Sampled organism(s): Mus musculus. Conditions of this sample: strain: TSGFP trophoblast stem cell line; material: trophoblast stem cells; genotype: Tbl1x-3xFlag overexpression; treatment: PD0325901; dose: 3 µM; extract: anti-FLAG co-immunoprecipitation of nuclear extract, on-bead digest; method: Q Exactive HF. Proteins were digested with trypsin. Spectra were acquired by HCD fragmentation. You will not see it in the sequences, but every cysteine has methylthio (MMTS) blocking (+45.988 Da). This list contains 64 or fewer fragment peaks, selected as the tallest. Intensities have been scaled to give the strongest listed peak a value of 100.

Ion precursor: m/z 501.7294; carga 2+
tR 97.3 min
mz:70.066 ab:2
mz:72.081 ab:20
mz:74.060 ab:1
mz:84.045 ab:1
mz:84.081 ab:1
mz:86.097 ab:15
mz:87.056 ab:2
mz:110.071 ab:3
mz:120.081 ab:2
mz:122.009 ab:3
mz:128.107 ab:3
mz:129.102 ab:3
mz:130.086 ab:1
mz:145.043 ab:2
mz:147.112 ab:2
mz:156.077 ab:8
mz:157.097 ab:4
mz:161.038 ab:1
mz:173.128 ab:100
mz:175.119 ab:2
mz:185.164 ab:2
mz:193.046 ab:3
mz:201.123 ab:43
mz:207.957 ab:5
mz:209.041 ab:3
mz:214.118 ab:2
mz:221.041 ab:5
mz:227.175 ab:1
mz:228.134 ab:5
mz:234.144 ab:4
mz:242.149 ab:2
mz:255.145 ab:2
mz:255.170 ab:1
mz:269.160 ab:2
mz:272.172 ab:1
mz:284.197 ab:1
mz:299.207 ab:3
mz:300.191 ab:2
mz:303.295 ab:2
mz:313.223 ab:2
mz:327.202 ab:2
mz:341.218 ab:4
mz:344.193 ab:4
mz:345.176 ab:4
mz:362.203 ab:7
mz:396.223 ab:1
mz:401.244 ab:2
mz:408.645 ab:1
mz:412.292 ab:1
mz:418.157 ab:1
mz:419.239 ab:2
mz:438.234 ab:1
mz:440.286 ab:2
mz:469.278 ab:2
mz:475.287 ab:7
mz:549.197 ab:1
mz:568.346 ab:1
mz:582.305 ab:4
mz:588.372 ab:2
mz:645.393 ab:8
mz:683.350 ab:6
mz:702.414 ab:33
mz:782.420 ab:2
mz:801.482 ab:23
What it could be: {"ACVTYFPR": "90%"}
Mods: only the fixed ones
Formula: C45H67N11O11S2
Monoisotopic mass: 1001.4463 Da
Intensity explained: 13%
Cleavages seen: 6 of 7
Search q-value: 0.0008
Organism: Mus musculus
Peaks accounted for:
y1: 175.12
y2: 272.17
y3: 419.24
y4: 582.31
y5: 683.35
y6: 782.42
b2: 221.04
y2-NH3: 255.15
a2: 193.05
imm P: 70.07
imm V: 72.08
imm T: 74.06
imm F: 120.08
Likely co-fragmented peptide: SIVGGLLQSK (2+), giving y1 147.11, b2 201.12, y2 234.14, b3 300.19, y3 362.20, y4 475.29, y5 588.37, y6 645.39, y7 702.41, y8 801.48